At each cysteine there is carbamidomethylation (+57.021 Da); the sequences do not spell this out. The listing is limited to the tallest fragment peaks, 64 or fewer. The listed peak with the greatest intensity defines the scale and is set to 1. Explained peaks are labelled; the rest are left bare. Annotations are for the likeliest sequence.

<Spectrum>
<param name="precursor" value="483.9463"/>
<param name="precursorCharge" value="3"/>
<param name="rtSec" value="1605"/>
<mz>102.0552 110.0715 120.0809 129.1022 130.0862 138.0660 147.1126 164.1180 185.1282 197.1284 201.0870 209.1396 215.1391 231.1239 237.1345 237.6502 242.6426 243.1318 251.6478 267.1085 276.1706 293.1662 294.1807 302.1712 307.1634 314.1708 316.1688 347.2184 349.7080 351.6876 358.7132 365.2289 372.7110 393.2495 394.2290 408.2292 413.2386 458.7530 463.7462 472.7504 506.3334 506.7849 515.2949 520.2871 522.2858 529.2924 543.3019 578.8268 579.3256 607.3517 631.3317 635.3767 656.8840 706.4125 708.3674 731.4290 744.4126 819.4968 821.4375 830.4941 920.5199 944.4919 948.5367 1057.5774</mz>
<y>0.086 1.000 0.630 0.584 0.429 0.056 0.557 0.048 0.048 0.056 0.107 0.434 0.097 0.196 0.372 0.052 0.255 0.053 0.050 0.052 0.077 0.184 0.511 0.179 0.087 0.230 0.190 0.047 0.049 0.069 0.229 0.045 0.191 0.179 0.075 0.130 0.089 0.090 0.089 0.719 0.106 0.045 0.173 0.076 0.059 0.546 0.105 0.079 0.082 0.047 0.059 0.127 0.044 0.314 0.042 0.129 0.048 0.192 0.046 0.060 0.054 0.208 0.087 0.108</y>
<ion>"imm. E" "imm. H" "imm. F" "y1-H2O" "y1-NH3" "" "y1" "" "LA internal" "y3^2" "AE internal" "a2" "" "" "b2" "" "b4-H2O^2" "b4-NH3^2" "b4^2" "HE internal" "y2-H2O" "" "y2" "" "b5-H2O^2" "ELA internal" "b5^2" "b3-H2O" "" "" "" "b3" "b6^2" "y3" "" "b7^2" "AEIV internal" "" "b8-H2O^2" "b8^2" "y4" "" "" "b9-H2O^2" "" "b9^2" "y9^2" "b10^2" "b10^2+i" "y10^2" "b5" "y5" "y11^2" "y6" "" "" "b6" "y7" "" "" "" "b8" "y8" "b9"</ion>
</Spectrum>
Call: HVKHELAEIVFK
Conf.: secure, 99%
Modified residues: none
Molecular formula: C68H108N18O17
Calculated monoisotopic mass: 1448.8140 Da
Precursor error: +2.1 ppm
Explained intensity: 83%
Backbone bonds with an ion: 11 of 11
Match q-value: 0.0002
From protein: Small ribosomal subunit protein uS17m (MRPS17, Q9Y2R5)
Residues: 76-87
Measured neutral mass: 1448.817 Da
Order not fixed by the main ion series: none

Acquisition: organism=Homo sapiens. Recorded for this sample: material: right atrium biopsy; clinical group: mitral valve regurgitation; fraction: 11. Proteins were subjected to digestion with trypsin. How were the spectra acquired? On Q Exactive, using HCD.